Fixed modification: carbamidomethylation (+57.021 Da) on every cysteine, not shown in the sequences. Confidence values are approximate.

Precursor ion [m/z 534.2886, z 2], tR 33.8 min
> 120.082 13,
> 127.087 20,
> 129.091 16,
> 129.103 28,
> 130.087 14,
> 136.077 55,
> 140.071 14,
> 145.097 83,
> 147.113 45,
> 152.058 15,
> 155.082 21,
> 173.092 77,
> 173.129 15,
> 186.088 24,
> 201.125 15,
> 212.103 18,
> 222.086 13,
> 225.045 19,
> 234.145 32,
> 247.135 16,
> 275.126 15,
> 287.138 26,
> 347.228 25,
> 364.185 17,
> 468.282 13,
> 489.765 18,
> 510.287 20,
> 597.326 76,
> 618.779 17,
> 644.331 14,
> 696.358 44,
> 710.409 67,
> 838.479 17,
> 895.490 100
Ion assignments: 129.103 y1-H2O, 130.087 y1-NH3, 136.077 Y immonium, 145.097 a2, 147.113 y1, 155.082 b2-H2O, 173.092 b2, 173.129 internal-LS-CO, 186.088 internal-GQ, 201.125 internal-LS, 212.103 b3-H2O, 234.145 y2, 287.138 internal-TGQ, 347.228 y3, 364.185 internal-LSY, 489.765 y9-H2O(2+), 597.326 y5, 710.409 y6, 895.490 y8
First choice: ATGQLSYISK (firm, 99%)
Modified residues: none | Calculated mass: 1066.5659 Da | Precursor error: -3.0 ppm | Intensity explained: 74% | Cleavages seen: 6 of 9 | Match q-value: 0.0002 | Protein match: DNA, SC023 (AO090023000696, Q2UGV4) | Location: 95-104

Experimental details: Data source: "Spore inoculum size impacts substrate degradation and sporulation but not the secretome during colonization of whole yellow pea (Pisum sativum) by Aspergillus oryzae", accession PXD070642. Organisms in this study: Lathyrus oleraceus and Aspergillus oryzae RIB40. Recorded for this sample: material: aqueous extract of colonized pea; time: 7 days; medium: whole yellow pea (solid-state fermentation). The digesting enzyme was trypsin. MS instrument: Orbitrap Exploris 480.